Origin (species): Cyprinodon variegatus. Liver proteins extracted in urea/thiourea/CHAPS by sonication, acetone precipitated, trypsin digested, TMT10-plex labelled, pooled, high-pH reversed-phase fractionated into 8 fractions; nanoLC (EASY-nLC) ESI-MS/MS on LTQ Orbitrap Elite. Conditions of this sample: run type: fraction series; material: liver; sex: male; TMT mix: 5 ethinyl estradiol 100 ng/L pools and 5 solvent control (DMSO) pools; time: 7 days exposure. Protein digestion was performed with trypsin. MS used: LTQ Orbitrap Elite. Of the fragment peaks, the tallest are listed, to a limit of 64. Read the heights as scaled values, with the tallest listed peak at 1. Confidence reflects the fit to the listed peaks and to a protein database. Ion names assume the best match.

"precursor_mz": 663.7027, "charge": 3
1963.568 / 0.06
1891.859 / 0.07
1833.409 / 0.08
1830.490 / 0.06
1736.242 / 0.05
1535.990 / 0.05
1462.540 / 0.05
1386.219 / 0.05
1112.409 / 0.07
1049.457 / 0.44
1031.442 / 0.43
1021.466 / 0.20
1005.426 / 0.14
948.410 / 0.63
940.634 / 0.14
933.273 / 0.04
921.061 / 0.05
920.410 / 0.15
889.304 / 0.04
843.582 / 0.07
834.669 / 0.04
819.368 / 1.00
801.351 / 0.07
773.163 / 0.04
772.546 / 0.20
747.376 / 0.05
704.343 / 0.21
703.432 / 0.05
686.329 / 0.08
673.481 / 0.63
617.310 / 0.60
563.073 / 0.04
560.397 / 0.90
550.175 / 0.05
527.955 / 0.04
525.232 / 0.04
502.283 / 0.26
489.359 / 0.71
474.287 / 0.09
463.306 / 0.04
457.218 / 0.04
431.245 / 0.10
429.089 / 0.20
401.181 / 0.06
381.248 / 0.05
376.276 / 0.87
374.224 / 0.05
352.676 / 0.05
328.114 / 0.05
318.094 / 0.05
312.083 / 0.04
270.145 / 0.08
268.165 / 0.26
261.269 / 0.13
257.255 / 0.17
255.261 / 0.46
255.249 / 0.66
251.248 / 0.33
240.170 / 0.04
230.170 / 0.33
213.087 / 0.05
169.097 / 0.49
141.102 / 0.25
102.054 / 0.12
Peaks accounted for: 376.276 [y1]; 489.359 [y2]; 560.397 [y3]; 673.481 [y4]; 772.546 [y5]; 843.582 [y6]; 940.634 [y7]; 374.224 [b2]; 431.245 [b3]; 502.283 [b4]; 617.310 [b5]; 704.343 [b6]; 819.368 [b7]; 948.410 [b8]; 1049.457 [b9]; 686.329 [b6-H2O]; 801.351 [b7-H2O]; 1031.442 [b9-H2O]; 474.287 [a4]; 920.410 [a8]; 1021.466 [a9]; 141.102 [internal PA-CO]; 169.097 [internal PA]; 268.165 [internal PAV]; 270.145 [internal TPA]; 318.094 [internal DSD]; 381.248 [internal PAVL]; 102.054 [imm E]; 230.170 [cleaved tag]
Peptide matches: {"[TMT6plex]-GSGADSDETPAVLAIK[TMT6plex]": 0.99}
Theoretical neutral mass: 1988.0832 Da; Mass error: +1.6 ppm; Bond coverage: 14 of 15; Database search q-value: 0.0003; Species: Cyprinodon variegatus